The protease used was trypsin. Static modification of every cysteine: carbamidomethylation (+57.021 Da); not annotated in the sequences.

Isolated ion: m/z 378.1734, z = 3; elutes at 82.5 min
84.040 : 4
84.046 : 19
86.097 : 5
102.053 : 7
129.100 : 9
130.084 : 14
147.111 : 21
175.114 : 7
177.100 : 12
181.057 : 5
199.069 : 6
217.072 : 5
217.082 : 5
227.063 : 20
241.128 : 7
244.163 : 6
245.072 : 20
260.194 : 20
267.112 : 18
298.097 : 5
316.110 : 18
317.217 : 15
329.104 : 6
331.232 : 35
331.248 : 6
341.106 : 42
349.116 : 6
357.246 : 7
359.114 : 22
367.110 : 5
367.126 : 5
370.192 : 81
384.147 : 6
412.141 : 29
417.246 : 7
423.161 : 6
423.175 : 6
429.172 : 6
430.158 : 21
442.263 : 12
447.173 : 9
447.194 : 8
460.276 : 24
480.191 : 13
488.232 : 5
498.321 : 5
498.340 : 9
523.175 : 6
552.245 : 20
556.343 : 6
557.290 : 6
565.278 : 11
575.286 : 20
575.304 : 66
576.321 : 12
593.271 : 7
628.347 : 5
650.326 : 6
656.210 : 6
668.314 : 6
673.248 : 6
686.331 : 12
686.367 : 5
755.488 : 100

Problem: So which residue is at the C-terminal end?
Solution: K, lysine.

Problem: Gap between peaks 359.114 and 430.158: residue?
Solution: Between the peaks lies a gap of 71.044, matching alanine (A), for which the residue mass is 71.037.

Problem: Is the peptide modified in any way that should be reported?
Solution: No reportable modification.

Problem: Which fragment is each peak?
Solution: immonium L/I 86.097 | a1+ 102.053 | y1-H2O+ 129.100 | y1-NH3+ 130.084 | y1+ 147.111 | a2+ 217.082 | b2-H2O+ 227.063 | b2+ 245.072 | y2+ 260.194 | int DEA 316.110 | y3+ 331.232 | b3-H2O+ 341.106 | b3+ 359.114 | b4-H2O+ 412.141 | int DNAQ 429.172 | b4+ 430.158 | y4-H2O+ 442.263 | y4+ 460.276 | y5-H2O+ 557.290 | y5+ 575.304 | b6-NH3+ 656.210 | b6+ 673.248 | y6-NH3+ 686.331

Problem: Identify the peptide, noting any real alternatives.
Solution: {"EDNAQDEAIK": "99%"}